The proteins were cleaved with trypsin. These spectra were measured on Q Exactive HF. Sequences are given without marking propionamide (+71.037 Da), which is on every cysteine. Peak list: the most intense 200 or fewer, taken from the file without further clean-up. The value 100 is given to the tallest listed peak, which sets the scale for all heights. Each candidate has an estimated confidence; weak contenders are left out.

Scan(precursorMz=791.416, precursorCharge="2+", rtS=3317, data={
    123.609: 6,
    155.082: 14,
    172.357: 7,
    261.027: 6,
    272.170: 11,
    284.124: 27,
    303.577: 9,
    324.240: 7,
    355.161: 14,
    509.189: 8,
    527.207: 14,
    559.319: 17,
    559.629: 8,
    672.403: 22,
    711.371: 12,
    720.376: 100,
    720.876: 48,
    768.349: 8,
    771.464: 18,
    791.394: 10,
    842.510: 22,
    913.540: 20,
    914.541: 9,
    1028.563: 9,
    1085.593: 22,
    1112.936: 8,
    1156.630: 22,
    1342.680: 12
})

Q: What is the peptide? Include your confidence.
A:
1. AAPGEAGDAAVLSSLPR (firm)

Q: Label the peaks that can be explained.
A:
| m/z | ion |
|---|---|
| 155.082 | int(PG) |
| 272.170 | y2 |
| 284.124 | int(PGE) |
| 355.161 | int(APGE) |
| 527.207 | int(PGEAGD) |
| 559.319 | y5 |
| 672.403 | y6 |
| 711.371 | y15-H2O²⁺ |
| 720.376 | y15²⁺ |
| 720.876 | y15²⁺ iso1 |
| 771.464 | y7 |
| 842.510 | y8 |
| 913.540 | y9 |
| 914.541 | y9 iso1 |
| 1028.563 | y10 |
| 1085.593 | y11 |
| 1156.630 | y12 |
| 1342.680 | y14 |